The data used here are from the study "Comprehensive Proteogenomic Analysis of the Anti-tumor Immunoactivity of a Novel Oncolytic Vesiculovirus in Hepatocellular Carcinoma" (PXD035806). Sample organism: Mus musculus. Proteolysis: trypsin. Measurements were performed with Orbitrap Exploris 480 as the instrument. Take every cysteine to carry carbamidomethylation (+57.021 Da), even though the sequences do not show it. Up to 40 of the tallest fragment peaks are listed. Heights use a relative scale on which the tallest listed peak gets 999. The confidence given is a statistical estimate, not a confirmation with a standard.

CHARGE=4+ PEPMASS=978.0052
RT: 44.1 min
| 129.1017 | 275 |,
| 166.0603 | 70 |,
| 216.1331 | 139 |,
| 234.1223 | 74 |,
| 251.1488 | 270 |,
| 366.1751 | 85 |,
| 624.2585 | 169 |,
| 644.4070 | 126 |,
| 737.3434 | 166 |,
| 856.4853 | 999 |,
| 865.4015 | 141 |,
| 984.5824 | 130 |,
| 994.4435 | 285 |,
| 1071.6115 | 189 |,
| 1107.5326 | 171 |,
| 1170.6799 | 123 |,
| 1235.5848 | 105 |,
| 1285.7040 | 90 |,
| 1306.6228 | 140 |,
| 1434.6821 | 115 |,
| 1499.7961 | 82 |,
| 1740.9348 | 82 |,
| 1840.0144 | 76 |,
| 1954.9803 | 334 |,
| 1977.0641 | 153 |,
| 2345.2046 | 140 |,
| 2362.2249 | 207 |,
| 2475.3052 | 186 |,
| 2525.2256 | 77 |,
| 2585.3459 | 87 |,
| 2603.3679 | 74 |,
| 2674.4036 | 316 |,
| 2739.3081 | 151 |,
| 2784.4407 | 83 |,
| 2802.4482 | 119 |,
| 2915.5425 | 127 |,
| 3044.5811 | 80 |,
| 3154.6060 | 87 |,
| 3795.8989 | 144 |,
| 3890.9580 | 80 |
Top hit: LHDEEIQELQAQIQEQHVQIDVDVSKPDLTAALR
Probability: 99%
Molecular formula: C168H274N48O59
Precursor mass error: +0.0 ppm
Intensity explained: 86%
Bond coverage: 23 of 33
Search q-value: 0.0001
Precursor neutral mass: 3907.992 Da
Fragment annotation: 216.1331 [internal SK], 251.1488 [b2], 366.1751 [b3], 624.2585 [b5], 644.4070 [y6], 737.3434 [b6], 856.4853 [y8], 865.4015 [b7], 984.5824 [y9], 994.4435 [b8], 1071.6115 [y10], 1107.5326 [b9], 1170.6799 [y11], 1235.5848 [b10], 1285.7040 [y12], 1306.6228 [b11], 1434.6821 [b12], 1499.7961 [y14], 1740.9348 [y16], 1840.0144 [y17], 1977.0641 [y18], 2345.2046 [y21-NH3], 2362.2249 [y21], 2475.3052 [y22], 2525.2256 [b21], 2585.3459 [y23-H2O], 2603.3679 [y23], 2674.4036 [y24], 2739.3081 [b23], 2784.4407 [y25-H2O], 2802.4482 [y25], 2915.5425 [y26], 3044.5811 [y27], 3795.8989 [y33]